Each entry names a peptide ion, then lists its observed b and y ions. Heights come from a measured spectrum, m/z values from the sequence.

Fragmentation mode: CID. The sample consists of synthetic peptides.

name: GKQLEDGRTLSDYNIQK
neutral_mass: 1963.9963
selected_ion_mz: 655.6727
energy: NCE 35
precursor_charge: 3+
Mz: [186.124,214.137,275.171,314.182,333.184,336.172,388.255,427.266,434.214,442.733,493.257,502.298,541.280,549.799,556.309,593.315,619.330,647.841,665.362,671.336,705.355,728.357,732.360,769.876,780.389,789.381,826.418,845.923,867.421,884.458,890.447,909.953,954.495,980.505,985.506,1081.552,1098.590,1185.622,1294.675,1300.649,1409.702,1538.745,1577.755]
i: [2,1,3,5,1,1,2,6,1,3,2,2,3,7,8,2,4,21,17,14,56,1,4,49,5,16,97,13,7,2,100,17,1,2,1,2,2,1,2,1,1,1,1]
ion: ["b(2)","b(4)^2","y(2)","b(3)","y(5)^2","b(6)^2","y(3)","b(4)","y(7)^2","b(8)^2","b(9)^2","y(4)","y(9)^2","b(10)^2","b(5)","b(11)^2","y(10)^2","y(11)^2","y(5)","b(6)","y(12)^2","b(7)","b(13)^2","y(13)^2","y(6)","b(14)^2","y(14)^2","b(15)^2","y(7)","b(8)","y(15)^2","b(16)^2","y(16)^2","y(8)","b(9)","y(9)","b(10)","b(11)","y(11)","b(12)","y(12)","y(13)","b(14)"]

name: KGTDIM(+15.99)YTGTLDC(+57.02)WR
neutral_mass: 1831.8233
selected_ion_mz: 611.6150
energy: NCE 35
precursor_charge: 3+
Mz: [175.119,181.103,186.124,258.145,261.118,287.171,318.632,331.663,361.198,375.174,402.198,413.194,425.697,463.718,492.229,504.732,515.282,521.229,542.753,586.264,636.256,656.808,662.318,716.323,736.823,749.340,773.837,824.361,825.381,829.863,850.388,852.871,907.409,926.429,983.450,1008.457,1084.498,1197.582,1312.609]
i: [1,1,1,1,1,1,1,9,6,8,2,3,5,28,5,4,10,23,26,5,100,20,20,1,5,17,2,4,18,12,5,1,15,12,5,3,9,1,1]
ion: ["y(1)","y(2)^2","b(2)","b(5)^2","y(3)^2","b(3)","y(4)^2","b(6)^2","y(2)","y(5)^2","b(4)","b(7)^2","y(6)^2","b(8)^2","b(9)^2","y(8)^2","b(5)","y(3)","b(10)^2","y(9)^2","y(4)","b(12)^2","b(6)","y(11)^2","b(13)^2","y(5)","y(12)^2","y(13)^2","b(7)","b(14)^2","y(6)","y(14)^2","y(7)","b(8)","b(9)","y(8)","b(10)","b(11)","b(12)"]

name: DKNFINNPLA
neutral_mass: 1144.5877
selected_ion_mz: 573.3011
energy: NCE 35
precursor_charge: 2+
Mz: [203.139,244.129,300.192,358.172,366.687,414.235,423.709,472.235,505.241,528.278,528.777,618.325,641.362,732.367,788.430,846.410,902.473,943.463,1030.568,1056.547]
i: [1,3,22,2,1,28,2,15,15,100,100,51,17,28,5,19,6,3,1,1]
ion: ["y(2)","b(2)","y(3)","b(3)","b(6)^2","y(4)","b(7)^2","b(8)^2","b(4)","y(5)","b(9)^2","b(5)","y(6)","b(6)","y(7)","b(7)","y(8)","b(8)","y(9)","b(9)"]

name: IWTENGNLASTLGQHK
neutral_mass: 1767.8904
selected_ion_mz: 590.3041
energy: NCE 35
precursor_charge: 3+
Mz: [235.130,284.172,291.672,300.171,385.711,401.218,421.230,469.252,477.772,530.261,534.793,563.304,582.336,620.326,644.304,683.383,684.847,735.371,770.416,811.900,815.368,828.410,841.453,928.452,954.537,999.489,1068.580,1086.521]
i: [1,1,1,10,1,1,1,2,1,1,1,2,1,3,1,1,4,100,2,9,1,9,1,1,1,1,1,1]
ion: ["y(4)^2","y(2)","y(5)^2","b(2)","y(7)^2","b(3)","y(8)^2","y(4)","y(9)^2","b(4)","y(10)^2","y(11)^2","y(5)","y(12)^2","b(5)","y(6)","y(13)^2","y(14)^2","y(7)","b(15)^2","b(7)","y(15)^2","y(8)","b(8)","y(9)","b(9)","y(10)","b(10)"]